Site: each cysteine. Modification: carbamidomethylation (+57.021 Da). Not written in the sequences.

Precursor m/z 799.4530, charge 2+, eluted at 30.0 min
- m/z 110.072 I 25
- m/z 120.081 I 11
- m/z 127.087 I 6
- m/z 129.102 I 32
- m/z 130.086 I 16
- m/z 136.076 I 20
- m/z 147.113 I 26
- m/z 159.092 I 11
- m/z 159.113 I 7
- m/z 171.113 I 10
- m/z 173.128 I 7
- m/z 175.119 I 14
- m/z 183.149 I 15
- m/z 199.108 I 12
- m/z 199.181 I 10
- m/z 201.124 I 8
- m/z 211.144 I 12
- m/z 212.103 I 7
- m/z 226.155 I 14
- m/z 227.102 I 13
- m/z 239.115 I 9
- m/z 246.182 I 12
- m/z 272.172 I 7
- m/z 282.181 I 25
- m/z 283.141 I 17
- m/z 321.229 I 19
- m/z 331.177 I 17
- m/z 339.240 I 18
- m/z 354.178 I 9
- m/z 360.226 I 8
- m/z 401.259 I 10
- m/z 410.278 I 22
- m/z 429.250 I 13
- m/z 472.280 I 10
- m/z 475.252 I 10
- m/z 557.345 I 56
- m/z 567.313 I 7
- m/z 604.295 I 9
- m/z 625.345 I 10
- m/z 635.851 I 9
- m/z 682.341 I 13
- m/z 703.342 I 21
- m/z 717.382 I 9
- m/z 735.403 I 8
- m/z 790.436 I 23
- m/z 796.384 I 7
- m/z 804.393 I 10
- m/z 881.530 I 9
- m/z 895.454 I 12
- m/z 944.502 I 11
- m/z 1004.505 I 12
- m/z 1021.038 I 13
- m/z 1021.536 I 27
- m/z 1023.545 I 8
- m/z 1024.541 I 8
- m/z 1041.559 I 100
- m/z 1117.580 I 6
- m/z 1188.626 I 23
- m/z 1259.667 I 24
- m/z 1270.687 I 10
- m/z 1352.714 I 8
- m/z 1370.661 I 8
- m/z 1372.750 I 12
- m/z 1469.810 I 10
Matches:
  KPIAFPGGLLEDNVK (confidence 0.99)
Elemental formula: C74H120N18O21
Theoretical neutral mass: 1596.8875 Da
Mass error: +2.4 ppm
Cleavages seen: 12 of 14
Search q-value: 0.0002
From protein: Multifunctional protein URA2 (URA2, P07259)
Protein positions: 417-431
Precursor neutral mass: 1596.891 Da
Specificity: one end was not made by the enzyme
Order not shown by the fragments: G7-L9
Interpreted peaks: 120.08 is imm(F), 129.10 is y1-H2O, 130.09 is y1-NH3, 147.11 is y1, 171.11 is int. GL, 183.15 is int. PI-CO, 211.14 is int. PI, 212.10 is int. PGG, 226.16 is b2, 246.18 is y2, 282.18 is int. PIA, 321.23 is b3-H2O, 339.24 is b3, 360.23 is y3, 410.28 is b4, 429.25 is int. PIAF, 475.25 is y4, 557.35 is b5, 567.31 is int. PGGLLE, 604.30 is y5, 717.38 is y6, 735.40 is y14^2, 881.53 is b9, 944.50 is y9, 1023.55 is y10-H2O, 1024.54 is y10-NH3, 1041.56 is y10, 1188.63 is y11, 1259.67 is y12, 1352.71 is b13, 1372.75 is y13, 1469.81 is y14

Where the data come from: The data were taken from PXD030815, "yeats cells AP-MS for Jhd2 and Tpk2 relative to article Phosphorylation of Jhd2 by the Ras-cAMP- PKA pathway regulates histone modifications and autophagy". Sample organism: Saccharomyces cerevisiae. Conditions of this sample: material: affinity-purified protein complexes from cell lysate; medium: YPD rich medium; time: grown to OD600 1.0; extract: anti-FLAG or IgG bead affinity purification, on-bead trypsin digest. Enzyme used for proteolysis: trypsin. For these measurements the instrument was Q Exactive HF and fragmentation was done by HCD.